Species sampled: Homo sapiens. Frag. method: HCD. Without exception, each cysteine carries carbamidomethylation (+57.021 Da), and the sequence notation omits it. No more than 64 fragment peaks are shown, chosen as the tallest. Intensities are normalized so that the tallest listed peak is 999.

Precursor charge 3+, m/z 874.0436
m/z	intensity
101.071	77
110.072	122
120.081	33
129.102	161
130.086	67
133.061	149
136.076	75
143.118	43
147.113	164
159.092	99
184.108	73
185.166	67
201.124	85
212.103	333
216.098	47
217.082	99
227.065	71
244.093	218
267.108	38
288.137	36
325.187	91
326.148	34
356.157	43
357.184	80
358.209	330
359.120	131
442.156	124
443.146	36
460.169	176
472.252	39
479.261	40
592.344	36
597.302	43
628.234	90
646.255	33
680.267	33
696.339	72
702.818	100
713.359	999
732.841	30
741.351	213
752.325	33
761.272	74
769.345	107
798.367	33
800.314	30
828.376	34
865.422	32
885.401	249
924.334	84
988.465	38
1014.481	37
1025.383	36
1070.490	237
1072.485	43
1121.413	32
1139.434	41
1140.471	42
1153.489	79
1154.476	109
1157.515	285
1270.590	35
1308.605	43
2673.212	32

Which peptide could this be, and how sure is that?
{"DQDTWDYTNPNLSGQGDPGSNPNK": "near certain, 99%"}

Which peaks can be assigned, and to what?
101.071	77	imm Q
110.072	122	n/a
120.081	33	n/a
129.102	161	y1-H2O
130.086	67	y1-NH3
133.061	149	n/a
136.076	75	imm Y
143.118	43	n/a
147.113	164	y1
159.092	99	imm W
184.108	73	int(NP-CO)
185.166	67	n/a
201.124	85	int(LS)
212.103	333	int(NP)
216.098	47	a2
217.082	99	int(DT)
227.065	71	b2-NH3
244.093	218	b2
267.108	38	n/a
288.137	36	n/a
325.187	91	int(PNL)
326.148	34	int(NPN)
356.157	43	int(PGSN)
357.184	80	y7++
358.209	330	y3
359.120	131	b3
442.156	124	b4-H2O
443.146	36	b4-NH3
460.169	176	b4
472.252	39	y4
479.261	40	n/a
592.344	36	n/a
597.302	43	int(PNLSGQ)
628.234	90	b5-H2O
646.255	33	b5
680.267	33	n/a
696.339	72	y7-NH3
702.818	100	n/a
713.359	999	y7
732.841	30	y15-NH3++
741.351	213	y15++
752.325	33	n/a
761.272	74	b6
769.345	107	n/a
798.367	33	y16++
800.314	30	n/a
828.376	34	y8
865.422	32	n/a
885.401	249	y9
924.334	84	b7
988.465	38	n/a
1014.481	37	n/a
1025.383	36	b8
1070.490	237	y11
1072.485	43	y20-NH3++
1121.413	32	b9-H2O
1139.434	41	b9
1140.471	42	n/a
1153.489	79	n/a
1154.476	109	n/a
1157.515	285	y12
1270.590	35	y13
1308.605	43	n/a
2673.212	32	n/a

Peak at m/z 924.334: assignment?
Ion: b7. m/z: 924.334. Corresponds to the first 7 residues (DQDTWDY), charge 1+.

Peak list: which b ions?
b2, b3, b4, b5, b6, b7, b8 and b9.

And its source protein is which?
Heterogeneous nuclear ribonucleoprotein L (HNRNPL, P14866), residues 279 to 302.

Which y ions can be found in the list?
y1, y3, y4, y7, y8, y9, y11, y12, y13, y15 and y16.